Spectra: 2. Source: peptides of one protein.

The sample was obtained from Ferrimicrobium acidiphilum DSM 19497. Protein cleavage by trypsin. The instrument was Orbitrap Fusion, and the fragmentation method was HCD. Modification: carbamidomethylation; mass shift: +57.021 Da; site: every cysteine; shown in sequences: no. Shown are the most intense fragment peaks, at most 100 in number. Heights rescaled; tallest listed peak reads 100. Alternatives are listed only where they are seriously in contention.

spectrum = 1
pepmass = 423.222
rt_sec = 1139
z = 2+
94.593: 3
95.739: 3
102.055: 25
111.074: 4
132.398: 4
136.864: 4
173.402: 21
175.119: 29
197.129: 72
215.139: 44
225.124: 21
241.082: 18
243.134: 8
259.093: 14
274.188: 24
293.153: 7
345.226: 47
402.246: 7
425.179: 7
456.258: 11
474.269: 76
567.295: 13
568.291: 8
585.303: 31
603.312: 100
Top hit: ELEEAVR 90%; EIEEVAR 5%
More than one peptide fits the precursor and some of the fragments.
Assigned peaks for the first candidate:
mz,ion
102.055,a1
175.119,y1
215.139,a2
225.124,b2-18
241.082,internal-EE-18
243.134,b2
259.093,internal-EE
274.188,y2
293.153,y5-18^2
345.226,y3
456.258,y4-18
474.269,y4
585.303,y5-18
603.312,y5

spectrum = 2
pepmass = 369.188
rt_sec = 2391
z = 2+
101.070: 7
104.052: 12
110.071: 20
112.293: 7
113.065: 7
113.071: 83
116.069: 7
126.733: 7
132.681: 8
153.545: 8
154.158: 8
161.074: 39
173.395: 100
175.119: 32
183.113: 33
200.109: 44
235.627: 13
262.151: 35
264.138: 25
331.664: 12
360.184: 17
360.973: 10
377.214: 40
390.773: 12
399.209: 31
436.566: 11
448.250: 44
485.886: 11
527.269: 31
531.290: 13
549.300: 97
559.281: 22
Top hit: [Gln->pyro-Glu]-QVGAHSR 99%
Assigned peaks:
mz,ion
101.070,imm(Q)
110.071,imm(H)
175.119,y1
183.113,a2
235.627,y4^2
262.151,y2
264.138,y5^2
360.184,prec-18^2
399.209,y3
527.269,y5

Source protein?
Uncharacterized protein (FEAC_03250, A0A0D8FXF9).

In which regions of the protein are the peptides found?
QVGAHSR (42-48), ELEEAVR (53-59).

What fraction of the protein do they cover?
14/68 residues (21%).